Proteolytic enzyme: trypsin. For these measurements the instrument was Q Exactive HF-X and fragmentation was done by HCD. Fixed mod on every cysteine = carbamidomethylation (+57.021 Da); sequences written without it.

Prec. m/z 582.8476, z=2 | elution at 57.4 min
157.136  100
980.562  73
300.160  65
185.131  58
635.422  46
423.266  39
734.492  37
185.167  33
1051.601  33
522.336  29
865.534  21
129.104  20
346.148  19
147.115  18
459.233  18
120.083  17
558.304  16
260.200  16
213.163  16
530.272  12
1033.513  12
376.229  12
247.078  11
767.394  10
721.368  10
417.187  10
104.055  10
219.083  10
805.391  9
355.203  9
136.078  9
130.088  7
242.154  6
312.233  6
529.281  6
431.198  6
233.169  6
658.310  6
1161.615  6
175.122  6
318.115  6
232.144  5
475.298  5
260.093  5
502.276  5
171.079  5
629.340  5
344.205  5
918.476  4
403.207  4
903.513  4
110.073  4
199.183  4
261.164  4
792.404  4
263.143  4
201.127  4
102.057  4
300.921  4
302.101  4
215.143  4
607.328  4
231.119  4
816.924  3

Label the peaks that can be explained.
{"y1": 147.115, "y2": 260.200, "y3": 423.266, "y4": 522.336, "y5": 635.422, "y6": 734.492, "y7": 865.534, "y8": 980.562, "y9": 1051.601, "b2": 185.131, "b3": 300.160, "b4": 431.198, "b5": 530.272, "y1-H2O": 129.104, "y1-NH3": 130.088, "a2": 157.136, "a4": 403.207, "a5": 502.276, "int. VI-CO": 185.167, "int. VI": 213.163, "int. DM-CO": 219.083, "int. MV": 231.119, "int. DM": 247.078, "int. VY": 263.143, "int. VIV": 312.233, "int. ADM": 318.115, "int. MVI": 344.205, "int. DMV": 346.148, "int. IVY": 376.229, "int. ADMV": 417.187, "int. DMVI": 459.233, "int. VIVY": 475.298, "Imm-M": 104.055, "Imm-Y": 136.078}

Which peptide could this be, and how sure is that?
LADMVIVYLK
Estimated probability: 99%
Lower-ranked matches: none